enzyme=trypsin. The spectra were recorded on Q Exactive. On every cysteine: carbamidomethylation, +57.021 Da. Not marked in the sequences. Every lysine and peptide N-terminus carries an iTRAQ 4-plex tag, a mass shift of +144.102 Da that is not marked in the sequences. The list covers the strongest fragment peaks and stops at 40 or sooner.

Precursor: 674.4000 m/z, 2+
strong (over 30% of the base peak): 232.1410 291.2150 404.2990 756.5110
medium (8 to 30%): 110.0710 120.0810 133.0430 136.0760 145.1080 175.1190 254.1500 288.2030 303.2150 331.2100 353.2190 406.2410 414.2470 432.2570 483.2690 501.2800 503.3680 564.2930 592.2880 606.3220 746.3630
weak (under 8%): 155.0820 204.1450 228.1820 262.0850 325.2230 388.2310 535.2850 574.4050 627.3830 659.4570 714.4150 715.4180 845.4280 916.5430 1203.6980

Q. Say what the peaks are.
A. 291.2150 (y1 +K), 404.2990 (y2 +L), 503.3680 (y3 +V), 659.4570 (y5 +GV), 756.5110 (y6 +P), 916.5430 (y7 +C), 232.1410 (b1 +S), 331.2100 (b2 +V), 432.2570 (b3 +T), 592.2880 (b4 +C), 746.3630 (b6 +PG), 845.4280 (b7 +V), 414.2470 (b3-H2O), 204.1450 (a1), 303.2150 (a2), 564.2930 (a4), 155.0820 (internal PG), 254.1500 (internal PGV), 262.0850 (internal TC), 353.2190 (internal PGVV), 133.0430 (immonium C(cam)), 145.1080 (tag ion)

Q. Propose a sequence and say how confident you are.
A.
#1 SVTCPGVVLK, probability 0.99

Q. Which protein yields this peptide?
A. Spermatogenesis-associated protein 6 (Spata6, Q3U6K5), residues 17 to 26.

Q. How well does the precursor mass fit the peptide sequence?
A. Since the calculated m/z is 674.3990, the error works out to +1.4 ppm.

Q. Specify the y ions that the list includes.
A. y1, y2, y3, y5, y6 and y7.